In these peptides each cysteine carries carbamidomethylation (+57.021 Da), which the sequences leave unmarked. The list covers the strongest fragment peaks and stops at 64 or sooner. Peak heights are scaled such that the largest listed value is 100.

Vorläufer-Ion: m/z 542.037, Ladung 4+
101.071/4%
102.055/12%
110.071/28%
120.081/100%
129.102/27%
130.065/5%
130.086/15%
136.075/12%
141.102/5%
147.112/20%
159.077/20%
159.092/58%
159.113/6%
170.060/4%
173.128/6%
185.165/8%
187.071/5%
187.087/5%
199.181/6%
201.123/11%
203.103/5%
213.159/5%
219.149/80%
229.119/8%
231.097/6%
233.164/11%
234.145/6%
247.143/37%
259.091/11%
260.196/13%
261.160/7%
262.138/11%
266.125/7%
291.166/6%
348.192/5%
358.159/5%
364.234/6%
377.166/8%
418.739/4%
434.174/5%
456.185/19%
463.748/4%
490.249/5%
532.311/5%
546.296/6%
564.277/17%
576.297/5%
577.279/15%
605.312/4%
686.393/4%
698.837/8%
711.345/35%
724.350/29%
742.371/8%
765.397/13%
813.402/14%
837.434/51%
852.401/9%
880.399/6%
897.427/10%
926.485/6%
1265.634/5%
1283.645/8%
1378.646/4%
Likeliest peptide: LLHQFGSVEEVLAHTDELK - 0.99
Chemical formula: C97H153N25O31
Share of listed intensity explained: 33%
Precursor neutral mass: 2164.119 Da
Residues the ladder does not order: L1-H3, Q4-V8, E9-V11, T15-E17
Annotation: y1 = 147.112 | y2 = 260.196 | y5 = 605.312 | y6 = 742.371 | y7 = 813.402 | y8 = 926.485 | y8 2+ = 463.748 | y11 = 1283.645 | b3 = 364.234 | y1-H2O = 129.102 | y1-NH3 = 130.086 | y11-H2O = 1265.634 | b7-H2O = 765.397 | a2 = 199.181 | int(VEE) = 358.159 | imm Q = 101.071 | imm E = 102.055 | imm H = 110.071 | imm F = 120.081

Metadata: Proteins were subjected to digestion with trypsin. Instrument used: Q Exactive. Note that fragments of known charge are reported as if singly charged.